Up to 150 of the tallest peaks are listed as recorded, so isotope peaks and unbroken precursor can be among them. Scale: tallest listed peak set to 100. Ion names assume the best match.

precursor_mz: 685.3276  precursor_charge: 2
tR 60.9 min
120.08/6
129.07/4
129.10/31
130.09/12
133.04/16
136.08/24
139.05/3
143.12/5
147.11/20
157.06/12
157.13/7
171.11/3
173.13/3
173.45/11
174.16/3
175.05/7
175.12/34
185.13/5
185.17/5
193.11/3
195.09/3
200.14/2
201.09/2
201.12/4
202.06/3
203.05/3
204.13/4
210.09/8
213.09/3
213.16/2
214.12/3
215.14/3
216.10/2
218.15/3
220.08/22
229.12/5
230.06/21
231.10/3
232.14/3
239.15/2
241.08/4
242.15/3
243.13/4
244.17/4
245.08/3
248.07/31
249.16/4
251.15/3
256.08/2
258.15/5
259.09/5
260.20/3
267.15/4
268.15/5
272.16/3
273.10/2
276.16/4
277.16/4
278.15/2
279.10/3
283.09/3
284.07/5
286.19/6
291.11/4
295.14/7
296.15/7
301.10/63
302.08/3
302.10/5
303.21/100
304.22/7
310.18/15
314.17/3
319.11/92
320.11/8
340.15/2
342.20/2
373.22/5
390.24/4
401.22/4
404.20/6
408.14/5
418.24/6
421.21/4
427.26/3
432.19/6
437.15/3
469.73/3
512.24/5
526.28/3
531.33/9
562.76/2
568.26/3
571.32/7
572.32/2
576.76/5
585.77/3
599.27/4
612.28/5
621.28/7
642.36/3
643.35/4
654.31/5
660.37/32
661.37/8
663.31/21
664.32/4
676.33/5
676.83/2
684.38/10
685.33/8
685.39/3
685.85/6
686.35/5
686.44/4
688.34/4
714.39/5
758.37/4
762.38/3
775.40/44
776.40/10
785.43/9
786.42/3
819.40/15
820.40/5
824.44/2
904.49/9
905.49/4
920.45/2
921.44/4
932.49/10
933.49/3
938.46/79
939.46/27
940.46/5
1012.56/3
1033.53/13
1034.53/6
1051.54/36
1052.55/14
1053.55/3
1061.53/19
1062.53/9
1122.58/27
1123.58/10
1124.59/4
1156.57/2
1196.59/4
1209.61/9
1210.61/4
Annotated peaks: 175.12 is y1, 303.21 is y2, 418.24 is y3, 531.33 is y4, 660.37 is y5, 775.40 is y6, 938.46 is y7, 469.73 is y7++, 1051.54 is y8, 526.28 is y8++, 1122.58 is y9, 1209.61 is y10, 248.07 is b2, 319.11 is b3, 432.19 is b4, 286.19 is y2-NH3, 401.22 is y3-NH3, 642.36 is y5-H2O, 758.37 is y6-NH3, 920.45 is y7-H2O, 921.44 is y7-NH3, 1033.53 is y8-H2O, 230.06 is b2-H2O, 301.10 is b3-H2O, 133.04 is a1, 220.08 is a2, 291.11 is a3, 404.20 is a4, 676.33 is precursor-H2O++, 157.13 is int AL-CO, 185.13 is int AL, 201.12 is int ID-CO, 215.14 is int EI-CO, 229.12 is int ID, 243.13 is int EI, 245.08 is int DE, 249.16 is int LY-CO, 272.16 is int SAL, 277.16 is int LY, 279.10 is int YD, 408.14 is int YDE, 136.08 is Y immonium, 302.10 is b3-H2O iso1, 304.22 is y2 iso1, 320.11 is b3 iso1, 661.37 is y5 iso1, 676.83 is precursor-H2O++ iso1, 776.40 is y6 iso1, 939.46 is y7 iso1, 940.46 is y7 iso2, 1034.53 is y8-H2O iso1, 1052.55 is y8 iso1, 1053.55 is y8 iso2, 1123.58 is y9 iso1, 1124.59 is y9 iso2, 1210.61 is y10 iso1
Sequences that fit:
* C(cam)SALYDEIDKR [99%]
Elemental formula: C57H92N16O21S; Calculated monoisotopic mass: 1368.6344 Da; Error: +4.6 ppm; Matched intensity: 63%; Backbone bonds with an ion: 10 of 10; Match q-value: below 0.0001; Species: Fusobacterium nucleatum; Neutral mass: 1368.641 Da; Residues the ladder does not order: none

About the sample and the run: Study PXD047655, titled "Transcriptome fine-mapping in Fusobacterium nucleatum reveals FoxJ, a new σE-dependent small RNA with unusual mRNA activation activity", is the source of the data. The sample is from Fusobacterium nucleatum subsp. nucleatum ATCC 23726. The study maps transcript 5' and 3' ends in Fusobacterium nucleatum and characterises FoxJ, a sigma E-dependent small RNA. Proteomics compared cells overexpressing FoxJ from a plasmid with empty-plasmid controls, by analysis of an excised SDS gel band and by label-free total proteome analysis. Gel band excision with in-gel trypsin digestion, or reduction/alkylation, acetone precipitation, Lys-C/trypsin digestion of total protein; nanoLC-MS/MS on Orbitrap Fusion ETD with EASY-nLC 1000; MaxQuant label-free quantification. Conditions of this sample: strain: ATCC 23726; material: cells; genome: NZ_CP028109.1. The peptides result from digestion with trypsin. The spectra come from Orbitrap Fusion, and fragmentation was by HCD.